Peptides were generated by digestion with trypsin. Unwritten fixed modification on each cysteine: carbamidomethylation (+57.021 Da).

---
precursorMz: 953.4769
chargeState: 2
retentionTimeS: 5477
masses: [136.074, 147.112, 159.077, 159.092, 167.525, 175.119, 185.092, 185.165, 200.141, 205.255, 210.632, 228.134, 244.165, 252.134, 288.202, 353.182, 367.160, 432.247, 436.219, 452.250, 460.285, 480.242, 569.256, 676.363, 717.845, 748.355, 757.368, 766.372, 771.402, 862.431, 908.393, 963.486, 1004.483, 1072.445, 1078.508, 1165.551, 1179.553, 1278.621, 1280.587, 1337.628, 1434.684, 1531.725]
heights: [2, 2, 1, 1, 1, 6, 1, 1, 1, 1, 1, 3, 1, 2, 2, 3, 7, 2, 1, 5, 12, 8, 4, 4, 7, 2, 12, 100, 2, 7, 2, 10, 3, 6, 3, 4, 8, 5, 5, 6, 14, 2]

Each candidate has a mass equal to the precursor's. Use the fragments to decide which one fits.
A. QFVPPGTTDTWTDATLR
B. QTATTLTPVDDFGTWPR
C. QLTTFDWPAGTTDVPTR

QFVPPGTTDTWTDATLR, listed as A. Matched fragment ions of the b and y series: 14 for A, 1 for B and 1 for C.

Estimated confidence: 90%
What each peak is:
159.08 → GT internal
159.09 → Imm-W
175.12 → y(1)
252.13 → PPG internal
288.20 → y(2)
353.18 → PPGT internal
460.29 → y(4)
569.26 → PPGTTD internal
676.36 → y(6)
717.85 → y(13)^2
757.37 → y(14)-H2O^2
766.37 → y(14)^2
862.43 → y(7)
963.49 → y(8)
1078.51 → y(9)
1179.55 → y(10)
1280.59 → y(11)
1337.63 → y(12)
1434.68 → y(13)
1531.73 → y(14)